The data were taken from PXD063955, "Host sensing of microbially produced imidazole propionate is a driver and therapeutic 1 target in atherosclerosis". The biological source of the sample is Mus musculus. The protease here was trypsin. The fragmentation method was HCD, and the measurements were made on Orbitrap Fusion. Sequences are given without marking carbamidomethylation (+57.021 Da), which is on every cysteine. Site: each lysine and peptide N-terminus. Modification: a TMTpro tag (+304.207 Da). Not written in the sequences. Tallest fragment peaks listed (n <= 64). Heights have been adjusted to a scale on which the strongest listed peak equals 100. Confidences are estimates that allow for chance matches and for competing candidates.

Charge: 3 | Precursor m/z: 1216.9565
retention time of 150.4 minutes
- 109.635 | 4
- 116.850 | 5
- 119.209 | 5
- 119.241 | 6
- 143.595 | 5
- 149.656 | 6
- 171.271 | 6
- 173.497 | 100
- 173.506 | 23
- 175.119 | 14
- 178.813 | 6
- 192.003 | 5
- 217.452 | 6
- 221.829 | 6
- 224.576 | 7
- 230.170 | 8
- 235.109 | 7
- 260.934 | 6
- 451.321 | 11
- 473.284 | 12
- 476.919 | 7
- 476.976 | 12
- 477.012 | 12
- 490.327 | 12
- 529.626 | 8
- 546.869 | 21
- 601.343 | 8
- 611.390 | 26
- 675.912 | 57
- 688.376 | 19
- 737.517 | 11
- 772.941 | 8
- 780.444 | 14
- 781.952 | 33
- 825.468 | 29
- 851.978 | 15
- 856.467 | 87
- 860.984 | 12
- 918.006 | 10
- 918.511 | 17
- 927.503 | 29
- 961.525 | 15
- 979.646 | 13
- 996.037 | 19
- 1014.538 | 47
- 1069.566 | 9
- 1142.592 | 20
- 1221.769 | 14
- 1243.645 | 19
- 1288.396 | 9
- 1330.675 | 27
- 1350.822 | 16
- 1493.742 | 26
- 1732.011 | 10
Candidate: KLELEEPDSANSSFYSTQSAPASQANLR
How sure: secure, 99%
Formula: C145[13C]14H252N38[15N]4O55
Precursor error: -2.4 ppm
Explained intensity: 69%
Backbone bonds with an ion: 21 of 27
Order not fixed by the main ion series: L2-E3, P7-D8, S13-F14, P21-A22, A25-L27
Peak identities:
- 109.635 | 4 unknown
- 116.850 | 5 unknown
- 119.209 | 5 unknown
- 119.241 | 6 unknown
- 143.595 | 5 unknown
- 149.656 | 6 unknown
- 171.271 | 6 unknown
- 173.497 | 100 unknown
- 173.506 | 23 unknown
- 175.119 | 14 y1+
- 178.813 | 6 unknown
- 192.003 | 5 unknown
- 217.452 | 6 unknown
- 221.829 | 6 unknown
- 224.576 | 7 unknown
- 230.170 | 8 unknown
- 235.109 | 7 internal SF
- 260.934 | 6 unknown
- 451.321 | 11 unknown
- 473.284 | 12 y4+
- 476.919 | 7 unknown
- 476.976 | 12 unknown
- 477.012 | 12 unknown
- 490.327 | 12 b3++
- 529.626 | 8 unknown
- 546.869 | 21 b4++
- 601.343 | 8 y5+
- 611.390 | 26 b5++
- 675.912 | 57 b6++
- 688.376 | 19 y6+
- 737.517 | 11 b1+
- 772.941 | 8 b8-H2O++
- 780.444 | 14 unknown
- 781.952 | 33 b8++
- 825.468 | 29 b9++
- 851.978 | 15 b10-H2O++
- 856.467 | 87 y8+
- 860.984 | 12 b10++
- 918.006 | 10 b11++
- 918.511 | 17 b11++ M+1
- 927.503 | 29 y9+
- 961.525 | 15 b12++
- 979.646 | 13 b3+
- 996.037 | 19 b13-H2O++
- 1014.538 | 47 y10+
- 1069.566 | 9 b14-H2O++
- 1142.592 | 20 y11+
- 1221.769 | 14 b5+
- 1243.645 | 19 y12+
- 1288.396 | 9 unknown
- 1330.675 | 27 y13+
- 1350.822 | 16 b6+
- 1493.742 | 26 y14+
- 1732.011 | 10 unknown